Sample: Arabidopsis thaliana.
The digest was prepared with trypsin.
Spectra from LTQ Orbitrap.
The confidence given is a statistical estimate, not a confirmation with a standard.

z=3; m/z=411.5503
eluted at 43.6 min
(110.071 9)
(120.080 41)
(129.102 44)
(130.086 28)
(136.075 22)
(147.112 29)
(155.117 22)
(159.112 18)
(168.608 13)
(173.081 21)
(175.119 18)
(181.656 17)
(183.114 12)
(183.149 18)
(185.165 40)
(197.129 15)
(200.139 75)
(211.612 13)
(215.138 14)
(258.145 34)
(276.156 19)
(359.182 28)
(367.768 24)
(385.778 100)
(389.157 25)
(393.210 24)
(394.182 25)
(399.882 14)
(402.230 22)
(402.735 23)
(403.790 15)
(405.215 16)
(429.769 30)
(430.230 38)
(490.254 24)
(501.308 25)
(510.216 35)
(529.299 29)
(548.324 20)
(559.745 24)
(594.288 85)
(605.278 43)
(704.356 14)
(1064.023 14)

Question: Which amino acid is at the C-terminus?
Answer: Lysine [K].

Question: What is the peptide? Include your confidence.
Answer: KSDVVVDVDEK
Chance of being right: 0.99

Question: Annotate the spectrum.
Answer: 147.112 -> y1, 276.156 -> y2, 490.254 -> y4, 605.278 -> y5, 430.230 -> b4, 529.299 -> b5, 129.102 -> y1-H2O, 130.086 -> y1-NH3, 258.145 -> y2-H2O, 393.210 -> y7-H2O++

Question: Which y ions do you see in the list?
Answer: y1, y2, y4 and y5.